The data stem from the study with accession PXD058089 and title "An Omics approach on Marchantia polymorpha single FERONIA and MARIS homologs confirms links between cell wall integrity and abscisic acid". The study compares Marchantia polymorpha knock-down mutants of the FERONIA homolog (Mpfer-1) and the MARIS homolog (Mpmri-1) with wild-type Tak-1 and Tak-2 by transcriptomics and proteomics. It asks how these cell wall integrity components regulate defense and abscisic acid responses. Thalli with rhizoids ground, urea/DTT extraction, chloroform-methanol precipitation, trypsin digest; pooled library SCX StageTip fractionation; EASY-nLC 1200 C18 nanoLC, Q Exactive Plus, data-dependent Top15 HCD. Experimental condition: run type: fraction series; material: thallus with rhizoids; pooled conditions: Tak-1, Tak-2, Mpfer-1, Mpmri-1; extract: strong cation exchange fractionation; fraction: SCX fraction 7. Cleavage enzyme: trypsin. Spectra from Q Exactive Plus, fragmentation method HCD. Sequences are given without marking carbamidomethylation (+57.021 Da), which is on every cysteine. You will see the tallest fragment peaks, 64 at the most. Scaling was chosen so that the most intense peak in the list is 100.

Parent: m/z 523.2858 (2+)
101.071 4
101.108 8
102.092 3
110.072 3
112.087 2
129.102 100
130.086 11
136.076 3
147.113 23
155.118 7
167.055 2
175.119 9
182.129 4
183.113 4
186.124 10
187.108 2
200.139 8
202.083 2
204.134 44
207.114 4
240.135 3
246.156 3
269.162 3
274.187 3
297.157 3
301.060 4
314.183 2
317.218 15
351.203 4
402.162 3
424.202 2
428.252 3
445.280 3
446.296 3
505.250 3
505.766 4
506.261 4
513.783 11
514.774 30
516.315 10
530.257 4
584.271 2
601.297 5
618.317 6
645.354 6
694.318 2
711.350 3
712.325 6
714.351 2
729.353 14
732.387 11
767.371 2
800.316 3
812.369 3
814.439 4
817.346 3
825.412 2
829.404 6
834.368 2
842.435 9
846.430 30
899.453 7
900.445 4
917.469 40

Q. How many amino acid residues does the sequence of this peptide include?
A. It has 10 residues.

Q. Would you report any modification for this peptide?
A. No reportable modification.

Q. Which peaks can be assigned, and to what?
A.
101.07 → imm. Q
101.11 → a1
129.10 → y1-H2O
130.09 → y1-NH3
147.11 → y1
182.13 → b2-H2O
183.11 → b2-NH3
186.12 → y2-H2O
187.11 → y2-NH3
200.14 → b2
202.08 → internal-NS
204.13 → y2
297.16 → b3-NH3
314.18 → b3
317.22 → y3
402.16 → internal-ANSE
428.25 → y4-NH3
445.28 → y4
514.77 → precursor-NH3++
516.32 → y5
530.26 → b5
584.27 → b6-NH3
601.30 → b6
645.35 → y6
712.33 → b7-NH3
729.35 → b7
732.39 → y7
814.44 → a8
825.41 → b8-NH3
829.40 → y8-NH3
842.44 → b8
846.43 → y8
899.45 → b9
900.45 → y9-NH3
917.47 → y9

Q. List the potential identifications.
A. KANSEAQLGK
How sure: 99%

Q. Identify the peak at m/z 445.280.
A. Peak at m/z 445.280, assigned y4: the last 4 residues (QLGK), charge 1+.

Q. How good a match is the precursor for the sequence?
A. From the calculated m/z, 523.2855, an error of +0.6 ppm follows.